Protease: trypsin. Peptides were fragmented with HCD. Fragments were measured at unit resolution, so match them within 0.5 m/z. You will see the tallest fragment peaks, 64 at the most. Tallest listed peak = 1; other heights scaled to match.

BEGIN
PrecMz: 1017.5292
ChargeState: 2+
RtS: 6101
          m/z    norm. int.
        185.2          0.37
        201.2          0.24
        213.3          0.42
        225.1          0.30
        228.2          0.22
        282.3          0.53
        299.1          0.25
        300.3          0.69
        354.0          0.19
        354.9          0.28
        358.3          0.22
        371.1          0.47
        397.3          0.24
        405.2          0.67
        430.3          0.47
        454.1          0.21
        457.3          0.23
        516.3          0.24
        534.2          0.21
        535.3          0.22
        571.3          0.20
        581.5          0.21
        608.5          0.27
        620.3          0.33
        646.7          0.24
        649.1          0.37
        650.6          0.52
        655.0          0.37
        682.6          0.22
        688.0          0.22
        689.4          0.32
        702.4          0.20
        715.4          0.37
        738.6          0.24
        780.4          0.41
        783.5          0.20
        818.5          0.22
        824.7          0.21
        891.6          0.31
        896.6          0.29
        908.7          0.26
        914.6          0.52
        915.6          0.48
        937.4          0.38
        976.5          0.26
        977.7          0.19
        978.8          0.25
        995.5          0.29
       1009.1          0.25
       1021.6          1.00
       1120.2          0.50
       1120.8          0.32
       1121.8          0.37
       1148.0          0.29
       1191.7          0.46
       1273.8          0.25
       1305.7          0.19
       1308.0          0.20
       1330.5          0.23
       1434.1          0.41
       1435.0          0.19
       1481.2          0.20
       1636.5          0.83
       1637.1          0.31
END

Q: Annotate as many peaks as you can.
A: 405.2 is y3, 780.4 is y6, 908.7 is y7, 1021.6 is y8, 1120.8 is y9, 1191.7 is y10, 1305.7 is y11, 818.5 is y14^2, 213.3 is b2, 300.3 is b3, 914.6 is b9, 516.3 is y4-H2O, 282.3 is b3-H2O, 995.5 is b10-H2O, 185.2 is a2

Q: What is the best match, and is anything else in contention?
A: VISVSDQNAVIQVFEETR
ID confidence: very high, 99%
Close rivals: none

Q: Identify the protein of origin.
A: V-type ATP synthase beta chain (atpB, Q9RWG7), residues 47 to 64.